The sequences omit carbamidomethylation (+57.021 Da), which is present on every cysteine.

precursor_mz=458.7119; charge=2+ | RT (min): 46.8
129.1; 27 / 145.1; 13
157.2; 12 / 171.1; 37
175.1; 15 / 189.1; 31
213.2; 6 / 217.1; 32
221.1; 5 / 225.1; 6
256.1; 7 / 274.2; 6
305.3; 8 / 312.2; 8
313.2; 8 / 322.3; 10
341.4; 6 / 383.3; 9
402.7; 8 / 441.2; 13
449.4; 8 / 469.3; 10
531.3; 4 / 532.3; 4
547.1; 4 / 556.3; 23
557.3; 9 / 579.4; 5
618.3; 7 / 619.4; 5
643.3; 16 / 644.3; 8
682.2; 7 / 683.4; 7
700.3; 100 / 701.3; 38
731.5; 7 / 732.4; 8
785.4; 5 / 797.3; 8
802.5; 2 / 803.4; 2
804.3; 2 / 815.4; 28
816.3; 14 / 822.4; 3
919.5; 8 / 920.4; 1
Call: TDGSSFFR
Estimated confidence: near certain
Mods: none; Chemical formula: C40H57N11O14; Calculated mass: 915.4086 Da; Precursor mass error: +0.7 ppm; Intensity explained: 62%; Protein: Transmembrane protein 254 (tmem254, A0AB32U5S7); Observed mass: 915.409 Da; Order taken from the database: none
Identified fragments:
129.1; 27 = n/a / 145.1; 13 = n/a
157.2; 12 = y1-H2O / 171.1; 37 = n/a
175.1; 15 = y1 / 189.1; 31 = a2
213.2; 6 = n/a / 217.1; 32 = b2
221.1; 5 = n/a / 225.1; 6 = n/a
256.1; 7 = b3-H2O / 274.2; 6 = b3
305.3; 8 = n/a / 312.2; 8 = n/a
313.2; 8 = n/a / 322.3; 10 = y2 or y5(2+)
341.4; 6 = n/a / 383.3; 9 = n/a
402.7; 8 = n/a / 441.2; 13 = n/a
449.4; 8 = n/a / 469.3; 10 = y3
531.3; 4 = n/a / 532.3; 4 = n/a
547.1; 4 = n/a / 556.3; 23 = y4
557.3; 9 = y4 iso1 / 579.4; 5 = n/a
618.3; 7 = n/a / 619.4; 5 = n/a
643.3; 16 = y5 / 644.3; 8 = y5 iso1
682.2; 7 = y6-H2O / 683.4; 7 = y6-NH3
700.3; 100 = y6 / 701.3; 38 = y6 iso1
731.5; 7 = n/a / 732.4; 8 = n/a
785.4; 5 = n/a / 797.3; 8 = y7-H2O
802.5; 2 = n/a / 803.4; 2 = n/a
804.3; 2 = n/a / 815.4; 28 = y7
816.3; 14 = y7 iso1 / 822.4; 3 = n/a
919.5; 8 = n/a / 920.4; 1 = n/a

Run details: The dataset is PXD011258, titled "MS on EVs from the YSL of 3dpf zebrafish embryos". The material is from Danio rerio. Experimental condition: material: extracellular vesicles. Protein digestion was performed with trypsin. Spectra from LTQ Orbitrap, fragmentation method HCD. Fragment m/z values are accurate only to about 0.5.